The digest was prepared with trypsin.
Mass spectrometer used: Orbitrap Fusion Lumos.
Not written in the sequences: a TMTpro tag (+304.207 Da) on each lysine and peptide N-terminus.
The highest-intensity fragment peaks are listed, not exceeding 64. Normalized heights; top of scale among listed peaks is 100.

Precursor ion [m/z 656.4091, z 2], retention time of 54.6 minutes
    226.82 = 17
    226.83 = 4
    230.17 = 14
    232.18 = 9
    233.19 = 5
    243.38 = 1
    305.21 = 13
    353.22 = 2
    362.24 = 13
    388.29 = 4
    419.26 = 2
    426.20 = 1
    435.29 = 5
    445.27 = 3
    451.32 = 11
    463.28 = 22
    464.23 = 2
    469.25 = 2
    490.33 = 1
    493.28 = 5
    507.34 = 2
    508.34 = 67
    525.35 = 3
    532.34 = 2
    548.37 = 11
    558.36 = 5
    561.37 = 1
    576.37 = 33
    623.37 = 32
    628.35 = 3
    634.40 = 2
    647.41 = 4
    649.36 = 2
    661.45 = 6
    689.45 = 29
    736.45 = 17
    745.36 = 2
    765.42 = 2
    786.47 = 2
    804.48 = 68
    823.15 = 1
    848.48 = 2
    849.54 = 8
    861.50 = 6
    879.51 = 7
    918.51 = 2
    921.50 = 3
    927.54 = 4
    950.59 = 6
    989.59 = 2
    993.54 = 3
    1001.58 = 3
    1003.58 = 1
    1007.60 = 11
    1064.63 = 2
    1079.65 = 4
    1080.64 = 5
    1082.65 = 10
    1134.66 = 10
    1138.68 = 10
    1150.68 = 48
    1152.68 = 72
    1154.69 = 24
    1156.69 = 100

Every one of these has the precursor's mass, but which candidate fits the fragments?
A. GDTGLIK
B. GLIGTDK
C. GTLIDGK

C - GTLIDGK. The number of matched b and y ions is 4 for A, 5 for B and 12 for C.

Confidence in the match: very strong, 99%
Assigned peaks:
451.32 y1 +K
508.34 y2 +G
623.37 y3 +D
736.45 y4 +I
849.54 y5 +L
950.59 y6 +T
362.24 b1 +G
463.28 b2 +T
576.37 b3 +L
689.45 b4 +I
804.48 b5 +D
861.50 b6 +G
490.33 y2-18
445.27 b2-18
558.36 b3-18
786.47 b5-18
435.29 a2
548.37 a3
661.45 a4
647.41 prec-18^2+
305.21 intact tag